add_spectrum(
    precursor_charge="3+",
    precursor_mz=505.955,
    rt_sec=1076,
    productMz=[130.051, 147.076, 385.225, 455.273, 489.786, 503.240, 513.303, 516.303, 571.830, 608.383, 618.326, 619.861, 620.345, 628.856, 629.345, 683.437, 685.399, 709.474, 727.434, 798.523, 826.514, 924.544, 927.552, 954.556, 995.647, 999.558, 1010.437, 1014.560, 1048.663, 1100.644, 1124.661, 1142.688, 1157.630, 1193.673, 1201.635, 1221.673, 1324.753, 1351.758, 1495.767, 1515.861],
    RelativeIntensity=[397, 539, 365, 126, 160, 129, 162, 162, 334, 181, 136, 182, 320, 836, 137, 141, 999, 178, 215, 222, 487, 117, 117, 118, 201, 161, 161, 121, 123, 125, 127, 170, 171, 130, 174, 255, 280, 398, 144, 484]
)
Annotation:
| m/z | ion |
|---|---|
| 147.076 | y1 +Q |
| 385.225 | b3 +RLD |
| 727.434 | b6 +KLT |
| 826.514 | b7 +V |
| 927.552 | b8 +T |
| 571.830 | b10++ +SQ |
| 628.856 | b11++ +N |
| 685.399 | b12++ +L |
| 130.051 | y1-NH3 |
| 608.383 | b5-H2O |
| 455.273 | b8-H2O++ |
| 1124.661 | b10-H2O |
| 620.345 | b11-NH3++ |
| 1351.758 | b12-H2O |
| 798.523 | a7 |
Best candidate: RLDKLTVTSQNLQ
Probability: 0.99
Competing matches: none
Calculated mass: 1514.8417 Da
Cleavages seen: 7 of 12
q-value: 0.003
Source protein: HLA class II histocompatibility antigen gamma chain (CD74, P04233)
Residues: 77-89
Order not fixed by the main ion series: R1-D3, K4-T6, S9-Q10

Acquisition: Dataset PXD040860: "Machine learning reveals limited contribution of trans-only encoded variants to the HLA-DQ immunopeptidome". In terms of species, the sample is from Homo sapiens. The sample: run type: fraction series; strain: IHW09043; material: HLA-homozygous B lymphoblastoid cells; medium: RPMI with 15% fetal bovine serum and sodium pyruvate; extract: HLA-DQ-bound peptides (SPVL3 antibody affinity eluate); fraction: RP-HPLC fraction 18. No protease digestion was performed before the peptides were measured. Instrument of acquisition: TripleTOF 5600.